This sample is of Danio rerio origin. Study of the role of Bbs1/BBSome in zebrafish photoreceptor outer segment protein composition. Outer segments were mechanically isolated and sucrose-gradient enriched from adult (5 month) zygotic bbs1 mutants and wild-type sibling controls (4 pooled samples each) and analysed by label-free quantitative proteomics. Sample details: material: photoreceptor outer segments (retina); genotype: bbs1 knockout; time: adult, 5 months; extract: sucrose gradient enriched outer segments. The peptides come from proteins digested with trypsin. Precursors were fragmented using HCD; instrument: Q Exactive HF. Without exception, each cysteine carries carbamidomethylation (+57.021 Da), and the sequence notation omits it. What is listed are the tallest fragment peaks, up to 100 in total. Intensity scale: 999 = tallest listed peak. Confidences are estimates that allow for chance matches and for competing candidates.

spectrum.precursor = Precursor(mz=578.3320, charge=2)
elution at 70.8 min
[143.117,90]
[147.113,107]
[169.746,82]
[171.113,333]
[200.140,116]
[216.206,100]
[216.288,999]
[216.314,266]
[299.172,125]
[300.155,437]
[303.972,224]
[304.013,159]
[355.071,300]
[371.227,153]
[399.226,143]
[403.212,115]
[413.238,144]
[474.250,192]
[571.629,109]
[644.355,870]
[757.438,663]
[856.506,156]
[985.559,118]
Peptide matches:
  VAEVLGIAPMR - confident, 99%
Molecular formula: C51H90N14O14S
Error: +1.1 ppm
From protein: NADH dehydrogenase [ubiquinone] flavoprotein 2, mitochondrial (ndufv2, Q6PBX8)
Measured neutral mass: 1154.649 Da
Residues whose order the peaks leave open: V1-A2, G6-I7, P9-R11
Marked peaks:
403.212 y3
474.250 y4
644.355 y6
757.438 y7
856.506 y8
985.559 y9
171.113 b2
300.155 b3
399.226 b4
143.117 a2
371.227 a4
413.238 AEVL internal